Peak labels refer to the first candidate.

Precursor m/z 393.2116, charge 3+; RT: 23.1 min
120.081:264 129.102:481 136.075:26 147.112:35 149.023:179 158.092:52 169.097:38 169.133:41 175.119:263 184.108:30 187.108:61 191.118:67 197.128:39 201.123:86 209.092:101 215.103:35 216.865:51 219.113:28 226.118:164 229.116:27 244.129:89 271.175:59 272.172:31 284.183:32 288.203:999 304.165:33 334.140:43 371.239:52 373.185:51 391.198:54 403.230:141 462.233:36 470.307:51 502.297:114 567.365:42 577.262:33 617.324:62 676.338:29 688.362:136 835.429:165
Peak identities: 175.119 (y1); 288.203 (y2); 502.297 (y4); 617.324 (y5); 835.429 (y7); 158.092 (y1-NH3); 271.175 (y2-NH3); 187.108 (internal-VD-CO); 191.118 (internal-AF-CO); 215.103 (internal-VD); 219.113 (internal-AF); 334.140 (internal-DAF); 120.081 (imm(F))
Best candidate: KVDAFDDVLR, fairly confident
Mods: none; Elemental formula: C52H84N14O17; Calculated monoisotopic mass: 1176.6139 Da; Share of listed intensity explained: 51%; Bond coverage: 5 of 9; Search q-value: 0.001; Measured neutral mass: 1176.613 Da

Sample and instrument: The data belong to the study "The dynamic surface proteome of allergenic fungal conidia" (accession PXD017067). Proteolysis was carried out with trypsin. The spectra were recorded on Q Exactive.